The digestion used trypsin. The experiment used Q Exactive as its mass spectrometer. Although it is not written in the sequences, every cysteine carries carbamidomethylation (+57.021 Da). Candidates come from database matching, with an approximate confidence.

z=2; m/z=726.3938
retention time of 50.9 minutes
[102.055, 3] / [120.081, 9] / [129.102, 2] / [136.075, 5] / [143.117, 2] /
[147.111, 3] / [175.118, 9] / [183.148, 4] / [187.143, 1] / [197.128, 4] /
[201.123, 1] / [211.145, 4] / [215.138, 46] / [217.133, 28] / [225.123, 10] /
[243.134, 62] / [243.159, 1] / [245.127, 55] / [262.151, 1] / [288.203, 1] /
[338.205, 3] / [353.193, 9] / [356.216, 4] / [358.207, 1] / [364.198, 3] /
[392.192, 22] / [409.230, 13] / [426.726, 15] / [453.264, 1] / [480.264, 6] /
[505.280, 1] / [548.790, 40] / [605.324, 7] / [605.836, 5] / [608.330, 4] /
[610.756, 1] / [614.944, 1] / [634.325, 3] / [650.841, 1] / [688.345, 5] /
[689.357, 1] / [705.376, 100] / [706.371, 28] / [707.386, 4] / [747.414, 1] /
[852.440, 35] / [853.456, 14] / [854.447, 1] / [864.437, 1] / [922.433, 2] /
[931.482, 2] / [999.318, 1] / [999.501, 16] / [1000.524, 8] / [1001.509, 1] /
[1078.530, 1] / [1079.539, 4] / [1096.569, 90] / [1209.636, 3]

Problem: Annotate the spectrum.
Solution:
- 175.118: y_1
- 409.230: y_3
- 480.264: y_4
- 608.330: y_5
- 705.376: y_6
- 353.193: y_6^2
- 852.440: y_7
- 426.726: y_7^2
- 999.501: y_8
- 1096.569: y_9
- 548.790: y_9^2
- 1209.636: y_10
- 605.324: y_10^2
- 243.134: b_2
- 356.216: b_3
- 453.264: b_4
- 747.414: b_6
- 688.345: y_6-NH3
- 1079.539: y_9-NH3
- 225.123: b_2-H2O
- 338.205: b_3-H2O
- 102.055: a_1
- 215.138: a_2
- 183.148: int LP-CO
- 211.145: int LP
- 217.133: int PF-CO
- 245.127: int PF
- 505.280: int LPFF
- 120.081: F immonium

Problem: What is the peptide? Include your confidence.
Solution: ELLPFFPQAPHR - 99%

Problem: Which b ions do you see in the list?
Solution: b2, b3, b4 and b6.